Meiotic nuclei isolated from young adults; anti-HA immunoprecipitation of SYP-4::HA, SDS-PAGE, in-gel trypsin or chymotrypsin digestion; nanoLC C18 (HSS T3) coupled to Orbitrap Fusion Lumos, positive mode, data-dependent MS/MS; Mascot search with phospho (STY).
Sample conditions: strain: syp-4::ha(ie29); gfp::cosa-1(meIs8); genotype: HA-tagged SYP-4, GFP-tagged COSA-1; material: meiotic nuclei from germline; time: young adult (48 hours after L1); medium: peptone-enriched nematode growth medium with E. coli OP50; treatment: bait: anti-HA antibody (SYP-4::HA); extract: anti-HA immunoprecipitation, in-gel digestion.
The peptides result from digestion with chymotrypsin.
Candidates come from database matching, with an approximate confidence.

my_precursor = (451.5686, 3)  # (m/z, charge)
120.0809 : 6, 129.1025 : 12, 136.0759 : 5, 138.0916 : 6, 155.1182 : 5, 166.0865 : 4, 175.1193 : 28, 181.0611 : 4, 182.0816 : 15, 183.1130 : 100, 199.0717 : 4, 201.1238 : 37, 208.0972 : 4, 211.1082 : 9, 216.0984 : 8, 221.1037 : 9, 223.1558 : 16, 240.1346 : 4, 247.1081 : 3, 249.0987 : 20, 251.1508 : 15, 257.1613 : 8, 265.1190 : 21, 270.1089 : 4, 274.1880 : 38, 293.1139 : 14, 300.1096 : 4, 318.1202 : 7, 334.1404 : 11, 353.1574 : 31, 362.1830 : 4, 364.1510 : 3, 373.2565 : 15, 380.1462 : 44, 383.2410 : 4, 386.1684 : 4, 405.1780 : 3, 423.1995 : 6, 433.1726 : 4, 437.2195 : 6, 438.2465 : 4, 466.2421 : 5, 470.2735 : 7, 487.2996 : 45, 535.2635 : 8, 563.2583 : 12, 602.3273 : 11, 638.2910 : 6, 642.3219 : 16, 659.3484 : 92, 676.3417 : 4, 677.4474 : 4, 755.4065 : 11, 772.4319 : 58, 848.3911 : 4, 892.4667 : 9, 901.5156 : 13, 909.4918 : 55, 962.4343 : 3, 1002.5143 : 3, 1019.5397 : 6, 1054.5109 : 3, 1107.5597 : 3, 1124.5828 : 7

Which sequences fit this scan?
EVSQHLGDNVVR - very high

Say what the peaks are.
175.1193 is y1, 274.1880 is y2, 373.2565 is y3, 487.2996 is y4, 602.3273 is y5, 659.3484 is y6, 772.4319 is y7, 909.4918 is y8, 1124.5828 is y10, 257.1613 is y2-17, 470.2735 is y4-17, 642.3219 is y6-17, 755.4065 is y7-17, 892.4667 is y8-17, 1019.5397 is y9-18, 1107.5597 is y10-17, 211.1082 is b2-18, 563.2583 is b5-18, 676.3417 is b6-18, 848.3911 is b8-18, 962.4343 is b9-18, 201.1238 is a2, 216.0984 is int SQ, 223.1558 is int HL-28, 251.1508 is int HL, 353.1574 is int SQH, 386.1684 is int GDNV, 423.1995 is int HLGD, 466.2421 is int SQHL

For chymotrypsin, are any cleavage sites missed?
Cleavage was missed after L6, for a total of 1.